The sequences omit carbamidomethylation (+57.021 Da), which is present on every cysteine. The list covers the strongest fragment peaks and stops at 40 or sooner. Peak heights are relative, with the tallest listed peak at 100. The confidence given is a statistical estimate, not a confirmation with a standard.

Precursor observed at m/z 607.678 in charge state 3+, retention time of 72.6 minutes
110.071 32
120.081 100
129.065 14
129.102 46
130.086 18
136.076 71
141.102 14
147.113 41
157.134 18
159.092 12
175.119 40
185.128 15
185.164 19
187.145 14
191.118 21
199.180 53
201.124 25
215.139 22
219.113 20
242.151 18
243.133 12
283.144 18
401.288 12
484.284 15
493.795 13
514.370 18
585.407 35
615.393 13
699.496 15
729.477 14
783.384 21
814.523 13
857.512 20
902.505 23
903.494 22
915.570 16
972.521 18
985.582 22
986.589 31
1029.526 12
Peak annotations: 129.102 (y1-H2O), 130.086 (y1-NH3), 136.076 (Y immonium), 147.113 (y1), 187.145 (a2), 215.139 (b2), 972.521 (b8)
Putative IDs:
1) ITRVEMLEIIEAIYK (0.60)

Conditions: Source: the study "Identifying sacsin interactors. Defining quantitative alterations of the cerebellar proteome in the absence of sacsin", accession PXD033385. Species listed for the study: Homo sapiens and Mus musculus. Conditions of this sample: strain: C57BL/6; material: cerebellum; genotype: Sacs knockout; extract: whole tissue lysate (8 M urea); method: Orbitrap Exploris 480. For digestion, trypsin was used. Fragmentation mode: HCD.